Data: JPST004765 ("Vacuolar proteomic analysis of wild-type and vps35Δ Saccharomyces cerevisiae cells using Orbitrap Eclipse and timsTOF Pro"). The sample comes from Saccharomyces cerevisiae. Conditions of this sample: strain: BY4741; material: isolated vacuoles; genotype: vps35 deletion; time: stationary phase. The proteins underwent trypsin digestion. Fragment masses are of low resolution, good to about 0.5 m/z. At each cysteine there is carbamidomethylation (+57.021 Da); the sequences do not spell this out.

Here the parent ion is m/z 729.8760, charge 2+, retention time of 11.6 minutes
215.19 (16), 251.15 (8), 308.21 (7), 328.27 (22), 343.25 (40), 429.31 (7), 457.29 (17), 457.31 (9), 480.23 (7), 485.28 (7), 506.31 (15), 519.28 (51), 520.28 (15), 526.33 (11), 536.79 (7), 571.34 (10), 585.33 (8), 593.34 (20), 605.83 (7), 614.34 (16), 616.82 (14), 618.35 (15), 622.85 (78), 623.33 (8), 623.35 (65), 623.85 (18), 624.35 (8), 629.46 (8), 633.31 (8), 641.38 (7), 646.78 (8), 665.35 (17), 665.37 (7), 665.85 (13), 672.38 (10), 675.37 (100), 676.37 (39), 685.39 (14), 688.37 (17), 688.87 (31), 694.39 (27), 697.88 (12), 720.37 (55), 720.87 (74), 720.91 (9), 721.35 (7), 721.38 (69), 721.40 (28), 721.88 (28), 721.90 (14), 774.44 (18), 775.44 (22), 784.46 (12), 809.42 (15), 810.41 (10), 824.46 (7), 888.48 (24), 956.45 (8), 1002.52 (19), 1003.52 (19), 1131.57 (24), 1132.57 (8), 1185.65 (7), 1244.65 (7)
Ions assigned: 519.28 [y4+], 618.35 [y5+ +V], 675.37 [y6+ +G], 774.44 [y7+ +V], 888.48 [y8+ +N], 1002.52 [y9+ +N], 1131.57 [y10+ +E], 1244.65 [y11+ +I], 622.85 [y11++], 215.19 [b2+ +TI], 328.27 [b3+ +I], 457.29 [b4+ +E], 571.34 [b5+ +N], 685.39 [b6+ +N], 784.46 [b7+ +V], 824.46 [b8-NH3+], 429.31 [a4+], 720.87 [precursor-H2O++], 520.28 [y4+ iso1], 676.37 [y6+ iso1], 1132.57 [y10+ iso1]
Hits: {"TIIENNVGVNEEK": "near certain"}
PTMs: none
Calculated monoisotopic mass: 1457.7362 Da
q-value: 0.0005
Protein: Signal transduction protein MDG1 (MDG1, P53885)
Location: 182-194
Precursor neutral mass: 1457.737 Da
Cleavage: one end was not made by the enzyme
Residues the ladder does not order: T1-I2, N10-K13